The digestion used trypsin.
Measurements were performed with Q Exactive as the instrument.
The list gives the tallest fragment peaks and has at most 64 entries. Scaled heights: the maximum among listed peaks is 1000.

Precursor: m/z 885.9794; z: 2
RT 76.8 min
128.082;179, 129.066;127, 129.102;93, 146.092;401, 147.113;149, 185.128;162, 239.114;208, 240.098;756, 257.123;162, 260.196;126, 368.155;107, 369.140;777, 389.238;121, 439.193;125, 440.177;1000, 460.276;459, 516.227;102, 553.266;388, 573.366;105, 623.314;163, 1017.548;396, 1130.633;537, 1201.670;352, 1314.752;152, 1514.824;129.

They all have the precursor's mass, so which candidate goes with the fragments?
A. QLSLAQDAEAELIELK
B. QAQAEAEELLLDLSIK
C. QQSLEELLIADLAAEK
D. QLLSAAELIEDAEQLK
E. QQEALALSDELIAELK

The answer is E.

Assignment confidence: confident
Peak assignments:
ion	m/z
y1	147.11
y2	260.20
y3	389.24
y4	460.28
y5	573.37
y9	1017.55
y10	1130.63
y11	1201.67
y12	1314.75
y14	1514.82
b2	257.12
y1-H2O	129.10
b2-H2O	239.11
b2-NH3	240.10
b3-H2O	368.16
b3-NH3	369.14
b4-H2O	439.19
b4-NH3	440.18
b5-NH3	553.27
b6-H2O	623.31
int(AL)	185.13